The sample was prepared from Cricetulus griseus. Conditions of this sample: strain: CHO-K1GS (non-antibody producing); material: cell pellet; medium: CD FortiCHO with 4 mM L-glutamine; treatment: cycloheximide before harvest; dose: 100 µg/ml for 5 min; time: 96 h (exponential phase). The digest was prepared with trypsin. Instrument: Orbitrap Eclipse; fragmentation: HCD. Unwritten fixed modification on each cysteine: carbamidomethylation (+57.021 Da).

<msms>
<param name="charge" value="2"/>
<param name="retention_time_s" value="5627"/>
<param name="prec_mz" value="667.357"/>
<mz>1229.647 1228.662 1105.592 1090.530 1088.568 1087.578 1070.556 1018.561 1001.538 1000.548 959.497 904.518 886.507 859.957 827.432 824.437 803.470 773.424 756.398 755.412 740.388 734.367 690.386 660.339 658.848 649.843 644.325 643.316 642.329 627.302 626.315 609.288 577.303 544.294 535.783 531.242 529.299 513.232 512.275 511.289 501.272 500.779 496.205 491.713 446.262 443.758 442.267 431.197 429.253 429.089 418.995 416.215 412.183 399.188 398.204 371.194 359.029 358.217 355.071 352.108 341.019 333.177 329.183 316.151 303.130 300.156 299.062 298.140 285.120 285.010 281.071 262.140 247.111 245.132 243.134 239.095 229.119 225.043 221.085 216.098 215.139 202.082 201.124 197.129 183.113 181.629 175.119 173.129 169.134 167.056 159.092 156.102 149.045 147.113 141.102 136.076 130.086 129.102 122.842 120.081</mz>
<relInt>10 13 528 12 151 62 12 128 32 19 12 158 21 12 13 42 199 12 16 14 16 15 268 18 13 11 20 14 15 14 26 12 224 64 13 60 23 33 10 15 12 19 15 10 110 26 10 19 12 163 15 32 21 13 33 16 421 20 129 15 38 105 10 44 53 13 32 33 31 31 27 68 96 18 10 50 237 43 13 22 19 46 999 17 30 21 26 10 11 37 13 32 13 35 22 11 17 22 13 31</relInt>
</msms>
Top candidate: DISNTLIMLADK
Estimated confidence: 99%
Mods: none; Chemical formula: C57H100N14O20S; Calculated mass: 1332.6959 Da; Intensity explained: 70%; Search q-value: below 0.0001; Neutral mass: 1332.699 Da; Order not shown by the fragments: D1-I2
Fragment ions: 147.113: y1 | 262.140: y2 | 333.177: y3 | 446.262: y4 | 577.303: y5 | 690.386: y6 | 803.470: y7 | 904.518: y8 | 1018.561: y9 | 1105.592: y10 | 229.119: b2 | 316.151: b3 | 531.242: b5 | 644.325: b6 | 1001.538: b9 | 129.102: y1-H2O | 130.086: y1-NH3 | 886.507: y8-H2O | 443.758: y8-H2O 2+ | 1000.548: y9-H2O | 500.779: y9-H2O 2+ | 501.272: y9-NH3 2+ | 1087.578: y10-H2O | 1088.568: y10-NH3 | 544.294: y10-H2O 2+ | 298.140: b3-H2O | 412.183: b4-H2O | 513.232: b5-H2O | 626.315: b6-H2O | 627.302: b6-NH3 | 740.388: b7-NH3 | 201.124: a2 | 658.848: prec-NH3 2+ | 197.129: int. TL-H2O | 202.082: int. SN | 215.139: int. TL | 216.098: int. NT | 245.132: int. IM | 285.120: int. SNT-H2O | 300.156: int. LAD | 303.130: int. SNT | 329.183: int. NTL | 358.217: int. LIM | 416.215: int. ISNT | 429.253: int. IMLA | 431.197: int. MLAD | 442.267: int. NTLI